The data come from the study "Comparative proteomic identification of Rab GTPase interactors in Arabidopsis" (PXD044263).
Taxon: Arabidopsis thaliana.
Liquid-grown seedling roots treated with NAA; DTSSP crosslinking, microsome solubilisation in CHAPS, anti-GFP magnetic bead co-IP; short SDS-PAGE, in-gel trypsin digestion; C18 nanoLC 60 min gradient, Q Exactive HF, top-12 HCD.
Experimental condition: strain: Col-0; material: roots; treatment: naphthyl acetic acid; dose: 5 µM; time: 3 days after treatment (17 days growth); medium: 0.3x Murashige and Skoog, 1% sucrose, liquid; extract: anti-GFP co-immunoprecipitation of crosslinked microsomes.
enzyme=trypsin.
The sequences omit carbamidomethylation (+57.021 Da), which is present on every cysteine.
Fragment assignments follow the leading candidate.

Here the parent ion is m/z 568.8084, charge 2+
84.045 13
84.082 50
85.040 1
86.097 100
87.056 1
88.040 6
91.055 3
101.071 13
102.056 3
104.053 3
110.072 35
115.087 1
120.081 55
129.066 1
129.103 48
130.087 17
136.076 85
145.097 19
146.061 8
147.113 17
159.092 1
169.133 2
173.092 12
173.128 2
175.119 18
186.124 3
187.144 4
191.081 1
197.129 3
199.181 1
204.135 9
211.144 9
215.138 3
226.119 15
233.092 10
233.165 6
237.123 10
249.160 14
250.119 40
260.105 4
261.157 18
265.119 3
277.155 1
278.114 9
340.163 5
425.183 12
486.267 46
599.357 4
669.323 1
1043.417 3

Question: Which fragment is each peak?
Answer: 86.10: immonium L/I, 136.08: immonium Y, 120.08: immonium F, 84.08: immonium K-NH3, 129.10: y1-H2O, 486.27: y4, 250.12: a2, 261.16: y2, 130.09: y1-NH3, 147.11: y1, 226.12: internal-PQ, 84.05: immonium Q-NH3, 101.07: immonium Q, 425.18: b3, 211.14: internal-IP, 278.11: b2, 340.16: internal-PQN, 599.36: y5, 260.11: b2-H2O, 87.06: a1

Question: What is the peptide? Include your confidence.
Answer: NYFIIPQNK (high, 99%)

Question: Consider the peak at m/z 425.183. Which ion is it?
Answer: Peak m/z 425.183 -> b3: the first 3 residues (NYF), charge 1+.

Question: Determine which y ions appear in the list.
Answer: y1, y2, y4 and y5.

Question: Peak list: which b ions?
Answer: b2 and b3.

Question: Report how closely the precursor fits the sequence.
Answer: The theoretical value, m/z 568.8086, yields a relative error of -0.3 ppm.